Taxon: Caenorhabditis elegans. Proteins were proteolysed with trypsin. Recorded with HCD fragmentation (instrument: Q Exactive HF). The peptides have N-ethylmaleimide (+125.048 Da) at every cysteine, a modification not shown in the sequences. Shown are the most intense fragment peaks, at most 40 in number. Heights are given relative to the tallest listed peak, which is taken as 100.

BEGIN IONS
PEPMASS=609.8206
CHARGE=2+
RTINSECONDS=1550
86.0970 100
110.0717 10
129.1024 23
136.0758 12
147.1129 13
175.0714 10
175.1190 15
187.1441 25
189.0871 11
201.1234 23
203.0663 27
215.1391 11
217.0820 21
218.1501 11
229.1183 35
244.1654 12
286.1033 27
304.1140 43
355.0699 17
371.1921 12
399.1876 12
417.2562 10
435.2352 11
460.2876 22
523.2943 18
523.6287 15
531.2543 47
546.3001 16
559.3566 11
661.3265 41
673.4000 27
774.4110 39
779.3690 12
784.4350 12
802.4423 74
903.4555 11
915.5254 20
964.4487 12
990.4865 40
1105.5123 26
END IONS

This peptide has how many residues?
10 residues in total.

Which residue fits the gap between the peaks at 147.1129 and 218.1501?
Subtraction gives 71.0372, which matches the residue mass of alanine (A) (71.0371).

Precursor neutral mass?
Applying (m/z − 1.00728) × 2 yields 1217.627 Da.

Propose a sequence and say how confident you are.
SDTIENVK[GG]AK - confident

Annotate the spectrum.
- 86.0970: Imm-L/I
- 129.1024: y1-H2O
- 147.1129: y1
- 175.0714: a2
- 187.1441: internal TI-CO
- 189.0871: internal DT-CO
- 201.1234: y2-NH3
- 203.0663: b2
- 215.1391: internal TI
- 217.0820: internal DT
- 218.1501: y2
- 286.1033: b3-H2O
- 304.1140: b3
- 399.1876: b4-H2O
- 460.2876: y3
- 559.3566: y4
- 673.4000: y5
- 784.4350: y6-H2O
- 802.4423: y6
- 915.5254: y7

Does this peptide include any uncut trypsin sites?
None were missed.

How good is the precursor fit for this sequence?
That is an error of +1.2 ppm, since the calculated m/z is 609.8199.

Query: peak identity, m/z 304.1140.
mz=304.1140; ion=b3; description=the first 3 residues (SDT), charge 1+